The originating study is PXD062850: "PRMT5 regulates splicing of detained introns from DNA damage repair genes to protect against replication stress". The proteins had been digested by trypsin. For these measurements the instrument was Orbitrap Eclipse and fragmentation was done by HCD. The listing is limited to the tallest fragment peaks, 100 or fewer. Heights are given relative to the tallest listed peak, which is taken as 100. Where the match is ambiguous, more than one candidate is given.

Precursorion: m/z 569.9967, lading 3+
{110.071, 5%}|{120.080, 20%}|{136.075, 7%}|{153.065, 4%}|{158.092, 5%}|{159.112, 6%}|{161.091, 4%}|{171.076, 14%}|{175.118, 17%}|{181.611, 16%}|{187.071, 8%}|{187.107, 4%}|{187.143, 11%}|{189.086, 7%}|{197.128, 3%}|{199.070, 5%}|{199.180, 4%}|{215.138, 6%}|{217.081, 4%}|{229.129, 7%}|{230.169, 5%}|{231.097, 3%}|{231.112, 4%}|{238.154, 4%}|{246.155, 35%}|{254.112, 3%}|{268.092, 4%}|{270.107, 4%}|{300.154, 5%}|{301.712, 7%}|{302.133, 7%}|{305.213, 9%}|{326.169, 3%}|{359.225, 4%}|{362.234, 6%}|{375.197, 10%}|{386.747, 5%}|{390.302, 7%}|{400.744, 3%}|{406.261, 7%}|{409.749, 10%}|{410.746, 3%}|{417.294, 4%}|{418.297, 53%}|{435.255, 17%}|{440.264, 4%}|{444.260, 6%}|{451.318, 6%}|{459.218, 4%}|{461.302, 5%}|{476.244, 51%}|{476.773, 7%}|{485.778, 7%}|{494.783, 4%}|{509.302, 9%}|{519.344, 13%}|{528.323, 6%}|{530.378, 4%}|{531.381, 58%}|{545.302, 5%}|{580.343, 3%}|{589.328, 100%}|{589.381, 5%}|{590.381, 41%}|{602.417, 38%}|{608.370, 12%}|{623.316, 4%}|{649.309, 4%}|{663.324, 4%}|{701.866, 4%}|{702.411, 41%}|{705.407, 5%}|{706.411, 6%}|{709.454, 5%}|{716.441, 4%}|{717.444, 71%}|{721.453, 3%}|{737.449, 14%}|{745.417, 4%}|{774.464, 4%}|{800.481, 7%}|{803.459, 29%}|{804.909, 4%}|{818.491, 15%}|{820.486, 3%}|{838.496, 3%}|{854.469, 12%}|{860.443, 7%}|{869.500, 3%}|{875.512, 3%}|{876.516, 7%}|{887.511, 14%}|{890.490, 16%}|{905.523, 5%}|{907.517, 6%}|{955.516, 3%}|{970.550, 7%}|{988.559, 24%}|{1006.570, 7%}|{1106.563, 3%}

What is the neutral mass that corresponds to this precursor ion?
First m/z − 1.00728, then × 3: 1706.968 Da.

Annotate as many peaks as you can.
  158.092 y1-17
  161.091 TS-28 internal
  171.076 TS-18 internal
  175.118 y1
  187.071 AD internal
  187.143 TI-28 internal
  189.086 TS internal
  197.128 TI-18 internal
  199.070 DT-18 internal
  215.138 TI internal
  217.081 DT internal
  229.129 y2-17
  231.097 TE internal
  246.155 y2
  300.154 IAD internal
  302.133 TEA internal
  305.213 cleaved tag
  375.197 y3
  390.302 a1
  418.297 b1
  459.218 y4-17
  476.244 y4
  531.381 b2
  589.328 y5
  602.417 b3
  702.411 y6
  717.444 b4
  800.481 b5-18
  803.459 y7
  818.491 b5
  887.511 b6-18
  890.490 y8
  905.523 b6
  988.559 b7-18
  1006.570 b7
  1106.563 y10

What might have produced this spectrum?
[+304.2071]-LIADTSTIITEAR [near certain]

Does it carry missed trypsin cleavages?
Zero.

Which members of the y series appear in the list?
y1, y2, y3, y4, y5, y6, y7, y8 and y10.

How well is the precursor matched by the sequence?
m/z calculated: 569.9986. Resulting error: -3.3 ppm.

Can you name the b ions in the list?
b1, b2, b3, b4, b5, b6 and b7.